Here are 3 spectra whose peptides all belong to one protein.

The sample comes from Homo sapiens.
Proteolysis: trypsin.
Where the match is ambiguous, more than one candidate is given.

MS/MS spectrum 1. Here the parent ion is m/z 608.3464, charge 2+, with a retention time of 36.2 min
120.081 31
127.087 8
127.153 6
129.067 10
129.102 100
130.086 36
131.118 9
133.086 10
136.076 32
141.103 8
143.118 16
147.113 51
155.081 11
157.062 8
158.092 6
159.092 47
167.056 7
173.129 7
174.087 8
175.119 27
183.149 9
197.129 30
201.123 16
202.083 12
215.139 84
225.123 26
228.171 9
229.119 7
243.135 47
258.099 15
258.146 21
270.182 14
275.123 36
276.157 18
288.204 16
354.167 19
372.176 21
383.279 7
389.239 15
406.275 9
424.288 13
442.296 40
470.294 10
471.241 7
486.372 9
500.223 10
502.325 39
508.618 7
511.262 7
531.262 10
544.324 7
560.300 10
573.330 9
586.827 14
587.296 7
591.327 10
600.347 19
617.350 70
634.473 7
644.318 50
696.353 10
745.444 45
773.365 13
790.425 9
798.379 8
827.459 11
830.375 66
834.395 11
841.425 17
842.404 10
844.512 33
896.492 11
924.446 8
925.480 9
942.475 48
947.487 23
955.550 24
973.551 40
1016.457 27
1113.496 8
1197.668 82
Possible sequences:
- ELEVKN(deam)LLEK (0.99)
Peak labels: 129.102 (y1-H2O) | 215.139 (a2) | 617.350 (y5) | 147.113 (y1) | 243.135 (b2) | 745.444 (y6) | 973.551 (y8) | 502.325 (y4) | 130.086 (y1-NH3) | 844.512 (y7) | 225.123 (b2-H2O) | 955.550 (y8-H2O) | 372.176 (b3) | 258.146 (y2-H2O) | 354.167 (b3-H2O) | 276.157 (y2) | 389.239 (y3) | 827.459 (b7) | 470.294 (int(LEVK)) | 696.353 (b6-H2O) | 471.241 (b4)

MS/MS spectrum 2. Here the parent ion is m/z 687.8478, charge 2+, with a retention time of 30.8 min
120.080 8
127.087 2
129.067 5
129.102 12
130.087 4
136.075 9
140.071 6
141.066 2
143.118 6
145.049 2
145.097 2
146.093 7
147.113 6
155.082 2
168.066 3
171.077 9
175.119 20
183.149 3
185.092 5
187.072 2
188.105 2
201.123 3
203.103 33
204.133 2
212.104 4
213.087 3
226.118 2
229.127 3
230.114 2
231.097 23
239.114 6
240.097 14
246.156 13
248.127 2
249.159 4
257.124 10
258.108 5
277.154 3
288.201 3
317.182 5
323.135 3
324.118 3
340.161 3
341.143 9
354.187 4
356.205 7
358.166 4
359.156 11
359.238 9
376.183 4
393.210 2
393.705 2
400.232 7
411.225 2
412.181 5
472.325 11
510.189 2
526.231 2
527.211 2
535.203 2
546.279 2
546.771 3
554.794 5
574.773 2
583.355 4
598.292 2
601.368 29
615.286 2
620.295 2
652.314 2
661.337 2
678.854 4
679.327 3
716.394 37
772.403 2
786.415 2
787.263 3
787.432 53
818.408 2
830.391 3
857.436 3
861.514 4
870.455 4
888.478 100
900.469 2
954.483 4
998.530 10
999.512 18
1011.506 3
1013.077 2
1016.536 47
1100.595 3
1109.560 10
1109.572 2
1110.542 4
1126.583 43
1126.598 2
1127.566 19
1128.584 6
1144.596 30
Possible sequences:
- TEQQTADQ(deam)LLAR (0.99)
Peak labels: 888.478 (y8) | 787.432 (y7) | 1016.536 (y9) | 1126.583 (y10-H2O) | 716.394 (y6) | 203.103 (a2) | 1144.596 (y10) | 601.368 (y5) | 231.097 (b2) | 175.119 (y1) | 1127.566 (y10-NH3) | 999.512 (y9-NH3) | 240.097 (int(EQ-H2O)) | 246.156 (y2) | 472.325 (y4) | 359.156 (b3) | 257.124 (int(QQ)) | 998.530 (y9-H2O) | 359.238 (y3) | 341.143 (b3-H2O) | 258.108 (int(EQ)) | 212.104 (int(QT-H2O)) | 679.327 (prec-NH3++) | 229.127 (y2-NH3) | 213.087 (b2-H2O) | 230.114 (int(QT)) | 187.072 (int(AD))

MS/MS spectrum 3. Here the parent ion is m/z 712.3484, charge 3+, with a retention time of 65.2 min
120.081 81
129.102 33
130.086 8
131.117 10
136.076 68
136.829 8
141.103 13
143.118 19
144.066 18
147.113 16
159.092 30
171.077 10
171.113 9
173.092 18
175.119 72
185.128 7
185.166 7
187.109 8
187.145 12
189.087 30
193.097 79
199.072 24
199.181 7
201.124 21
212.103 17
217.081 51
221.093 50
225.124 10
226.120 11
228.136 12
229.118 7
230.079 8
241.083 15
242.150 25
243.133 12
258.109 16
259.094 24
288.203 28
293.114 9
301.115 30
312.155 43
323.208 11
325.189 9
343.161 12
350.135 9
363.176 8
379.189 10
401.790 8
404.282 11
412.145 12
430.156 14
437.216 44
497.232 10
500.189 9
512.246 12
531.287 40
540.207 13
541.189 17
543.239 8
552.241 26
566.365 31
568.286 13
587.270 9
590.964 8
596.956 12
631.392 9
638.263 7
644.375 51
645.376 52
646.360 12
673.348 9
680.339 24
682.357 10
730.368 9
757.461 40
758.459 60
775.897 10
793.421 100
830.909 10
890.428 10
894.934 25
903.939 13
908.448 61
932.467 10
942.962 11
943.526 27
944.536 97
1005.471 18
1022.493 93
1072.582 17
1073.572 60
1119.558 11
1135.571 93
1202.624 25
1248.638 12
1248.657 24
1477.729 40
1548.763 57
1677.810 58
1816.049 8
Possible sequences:
- DTLQEANDILNN(deam)LKDFDR (0.98)
Peak labels: 793.421 (y6) | 1135.571 (y9) | 1022.493 (y8) | 120.081 (immonium F) | 175.119 (y1) | 908.448 (y7) | 1677.810 (y14) | 1548.763 (y13) | 217.081 (b2) | 437.216 (y3) | 312.155 (b3-H2O) | 1477.729 (y12) | 189.087 (a2) | 301.115 (int(AND)) | 552.241 (y4) | 894.934 (y15-NH3++) | 242.150 (int(LQ)) | 1248.657 (y10) | 680.339 (y5) | 199.072 (b2-H2O) | 201.124 (int(DI-CO)) | 1005.471 (y8-NH3) | 258.109 (int(QE)) | 430.156 (int(EAND)) | 568.286 (y9++) | 228.136 (int(LN)) | 343.161 (int(NDI)) | 890.428 (y7-H2O) | 587.270 (b5) | 730.368 (y12-H2O++) | 673.348 (y11-H2O++) | 230.079 (int(ND)) | 229.118 (int(DI))

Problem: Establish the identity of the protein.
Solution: Laminin subunit gamma-1 (LAMC1, P11047).